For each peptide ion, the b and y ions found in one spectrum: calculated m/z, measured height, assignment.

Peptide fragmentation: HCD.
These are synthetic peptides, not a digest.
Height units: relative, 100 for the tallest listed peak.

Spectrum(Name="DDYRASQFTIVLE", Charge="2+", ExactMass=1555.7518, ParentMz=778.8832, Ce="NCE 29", mass_to_charge=np.array([148.060, 231.061, 261.145, 360.213, 418.680, 473.297, 492.215, 542.738, 550.226, 574.345, 599.280, 621.263, 648.815, 705.357, 708.295, 836.353, 983.422, 1084.469, 1197.553, 1296.622, 1409.706]), intensity=np.array([30, 3, 100, 13, 2, 2, 10, 59, 6, 1, 17, 3, 11, 3, 6, 19, 17, 52, 72, 52, 1]), ion=["y1", "b2", "y2", "y3", "b7++", "y4", "b8++", "b9++", "b4", "y5", "b10++", "b5", "b11++", "b12++", "b6", "b7", "b8", "b9", "b10", "b11", "b12"])

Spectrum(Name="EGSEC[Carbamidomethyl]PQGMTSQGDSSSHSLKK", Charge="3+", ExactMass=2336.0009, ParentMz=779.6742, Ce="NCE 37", mass_to_charge=np.array([147.113, 187.071, 274.103, 275.208, 388.292, 393.727, 403.146, 437.243, 475.324, 523.267, 563.177, 612.383, 630.813, 699.415, 775.367, 786.447, 788.288, 839.397, 873.479, 887.923, 988.506, 1045.527, 1173.586, 1260.618, 1361.666, 1492.706, 1549.728]), intensity=np.array([37, 23, 28, 49, 24, 8, 16, 15, 57, 9, 11, 43, 16, 25, 24, 28, 11, 15, 68, 45, 28, 100, 16, 56, 49, 11, 33]), ion=["y1", "b2", "b3", "y2", "y3", "y7++", "b4", "y8++", "y4", "y10++", "b5", "y5", "y12++", "y6", "y15++", "y7", "b7", "y16++", "y8", "y17++", "y9", "y10", "y11", "y12", "y13", "y14", "y15"])

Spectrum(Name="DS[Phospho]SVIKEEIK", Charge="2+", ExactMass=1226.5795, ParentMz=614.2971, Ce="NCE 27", mass_to_charge=np.array([147.113, 260.197, 380.234, 389.239, 429.768, 469.133, 473.284, 518.282, 646.377, 759.461, 858.529, 968.397, 1081.481]), intensity=np.array([61, 100, 3, 10, 4, 4, 21, 24, 49, 87, 17, 5, 8]), ion=["y1", "y2", "y6++", "y3", "y7++", "b4", "y8++", "y4", "y5", "y6", "y7", "b8", "b9"])

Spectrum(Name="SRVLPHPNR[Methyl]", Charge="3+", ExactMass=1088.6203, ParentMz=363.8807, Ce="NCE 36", mass_to_charge=np.array([172.108, 189.135, 200.619, 228.650, 244.140, 277.176, 303.178, 343.209, 400.230, 456.293, 537.289, 553.346, 634.342]), intensity=np.array([13, 48, 7, 1, 27, 1, 19, 39, 78, 100, 5, 7, 4]), ion=["b3++", "y1", "y3++", "b4++", "b2", "b5++", "y2", "b3", "y3", "b4", "y4", "b5", "y5"])

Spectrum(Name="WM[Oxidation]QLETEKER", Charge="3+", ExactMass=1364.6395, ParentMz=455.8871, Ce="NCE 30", mass_to_charge=np.array([175.119, 216.632, 281.153, 304.162, 331.677, 334.122, 396.198, 432.257, 452.740, 462.181, 516.770, 561.299, 575.265, 590.287, 662.347, 791.389, 904.473, 1032.532]), intensity=np.array([30, 6, 2, 27, 39, 14, 11, 54, 32, 10, 26, 42, 9, 100, 72, 61, 50, 2]), ion=["y1", "y3++", "y4++", "y2", "y5++", "b2", "y6++", "y3", "y7++", "b3", "y8++", "y4", "b4", "y9++", "y5", "y6", "y7", "y8"])

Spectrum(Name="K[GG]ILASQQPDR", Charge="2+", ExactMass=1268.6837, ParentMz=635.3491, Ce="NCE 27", mass_to_charge=np.array([175.119, 356.229, 387.199, 469.313, 515.257, 540.350, 730.348, 801.385, 883.500, 914.469, 1027.553]), intensity=np.array([7, 19, 21, 18, 5, 8, 23, 41, 13, 100, 6]), ion=["y1", "b2", "y3", "b3", "y4", "b4", "y6", "y7", "b7", "y8", "y9"])

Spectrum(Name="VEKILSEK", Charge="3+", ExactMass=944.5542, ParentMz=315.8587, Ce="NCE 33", mass_to_charge=np.array([147.113, 182.097, 229.118, 276.155, 357.213, 359.229, 363.187, 470.297, 476.271, 589.356, 717.451]), intensity=np.array([72, 1, 4, 24, 3, 3, 100, 6, 55, 39, 3]), ion=["y1", "y3++", "b2", "y2", "b3", "y6++", "y3", "b4", "y4", "y5", "y6"])

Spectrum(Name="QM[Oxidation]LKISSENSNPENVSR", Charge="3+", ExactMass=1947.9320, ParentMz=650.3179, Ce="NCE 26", mass_to_charge=np.array([262.151, 276.101, 351.182, 361.219, 408.204, 467.239, 475.262, 524.261, 567.777, 604.305, 616.779, 624.798, 701.358, 780.884, 815.401, 837.426, 902.433, 933.471, 1016.476, 1047.514, 1134.546, 1232.550, 1248.589]), intensity=np.array([5, 3, 47, 2, 5, 2, 9, 3, 6, 7, 4, 7, 100, 2, 13, 4, 9, 3, 4, 2, 2, 3, 3]), ion=["y2", "b2", "y6++", "y3", "y7++", "b8++", "y4", "b9++", "b10++", "y5", "y11++", "b11++", "y6", "y14++", "y7", "y15++", "y8", "b8", "y9", "b9", "b10", "y11", "b11"])

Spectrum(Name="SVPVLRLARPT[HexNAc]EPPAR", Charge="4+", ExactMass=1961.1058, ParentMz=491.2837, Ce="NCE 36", mass_to_charge=np.array([175.119, 187.108, 440.262, 527.302, 560.325, 592.676, 599.315, 655.857, 810.459, 970.484]), intensity=np.array([7, 8, 9, 5, 9, 100, 1, 2, 2, 2]), ion=["y1", "b2", "y4", "y12+++", "y13+++", "y14+++", "y9++", "y10++", "b13++", "y7"])

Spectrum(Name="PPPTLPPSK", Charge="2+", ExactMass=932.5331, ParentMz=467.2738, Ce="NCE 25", mass_to_charge=np.array([147.113, 195.113, 331.198, 370.221, 418.747, 428.250, 506.297, 541.334, 642.382, 739.435, 787.435, 836.488]), intensity=np.array([4, 8, 2, 20, 100, 11, 6, 2, 2, 33, 3, 13]), ion=["y1", "b2", "y3", "y7++", "y8++", "y4", "b5", "y5", "y6", "y7", "b8", "y8"])

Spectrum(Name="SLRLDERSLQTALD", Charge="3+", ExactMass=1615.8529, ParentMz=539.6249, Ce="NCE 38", mass_to_charge=np.array([134.045, 201.123, 247.129, 357.224, 435.743, 479.259, 535.801, 585.336, 599.831, 650.354, 685.873, 714.378, 742.415]), intensity=np.array([40, 29, 33, 5, 7, 11, 28, 36, 57, 94, 100, 5, 12]), ion=["y1", "b2", "y2", "b3", "b7++", "b8++", "b9++", "b5", "b10++", "b11++", "b12++", "b6", "b13++"])

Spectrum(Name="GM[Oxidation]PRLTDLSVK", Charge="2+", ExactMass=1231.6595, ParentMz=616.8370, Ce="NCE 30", mass_to_charge=np.array([147.113, 205.064, 246.181, 333.213, 446.297, 450.734, 494.250, 514.809, 672.350, 787.377, 900.461, 987.493, 1028.610, 1086.561]), intensity=np.array([93, 14, 42, 24, 87, 9, 13, 14, 3, 100, 27, 70, 11, 57]), ion=["y1", "b2", "y2", "y3", "y4", "b8++", "b9++", "y9++", "b6", "b7", "b8", "b9", "y9", "b10"])

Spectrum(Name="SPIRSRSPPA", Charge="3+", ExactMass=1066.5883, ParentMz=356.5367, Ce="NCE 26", mass_to_charge=np.array([185.092, 187.108, 284.160, 298.176, 349.209, 385.717, 392.725, 441.251, 442.259, 489.778, 490.785, 614.326]), intensity=np.array([4, 14, 7, 1, 12, 4, 41, 17, 54, 6, 100, 2]), ion=["b2", "y2", "y3", "b3", "b6++", "y7++", "b7++", "b8++", "y8++", "b9++", "y9++", "y6"])